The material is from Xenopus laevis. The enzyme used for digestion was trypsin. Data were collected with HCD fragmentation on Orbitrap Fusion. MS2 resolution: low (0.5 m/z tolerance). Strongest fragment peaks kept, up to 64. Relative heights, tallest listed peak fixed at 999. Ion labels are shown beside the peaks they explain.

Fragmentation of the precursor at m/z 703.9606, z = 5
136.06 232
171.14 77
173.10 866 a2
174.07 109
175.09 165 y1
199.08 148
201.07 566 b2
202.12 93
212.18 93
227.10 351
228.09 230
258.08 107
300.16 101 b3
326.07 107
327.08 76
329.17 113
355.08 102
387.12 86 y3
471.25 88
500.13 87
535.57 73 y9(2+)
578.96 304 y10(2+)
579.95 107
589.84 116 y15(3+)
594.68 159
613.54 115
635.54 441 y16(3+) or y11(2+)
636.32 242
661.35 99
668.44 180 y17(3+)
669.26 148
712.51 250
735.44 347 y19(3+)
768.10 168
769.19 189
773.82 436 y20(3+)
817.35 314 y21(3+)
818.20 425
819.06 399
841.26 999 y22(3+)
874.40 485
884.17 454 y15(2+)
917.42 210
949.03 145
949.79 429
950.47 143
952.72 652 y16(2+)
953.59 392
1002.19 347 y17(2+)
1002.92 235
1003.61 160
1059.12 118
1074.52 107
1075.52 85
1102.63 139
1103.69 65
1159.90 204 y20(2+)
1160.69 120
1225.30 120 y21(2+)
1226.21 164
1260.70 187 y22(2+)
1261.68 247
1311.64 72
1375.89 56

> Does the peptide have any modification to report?
No, none to report.

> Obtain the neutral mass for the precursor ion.
3514.767 Da, which is the difference m/z − 1.00728 multiplied by 5.

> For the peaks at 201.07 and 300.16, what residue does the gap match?
They sit 99.09 apart, and that matches valine (V) (residue mass 99.07).

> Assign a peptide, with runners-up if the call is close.
* SLVQENPEVAMDSIVHMTQHISPTQRAEIVR	0.99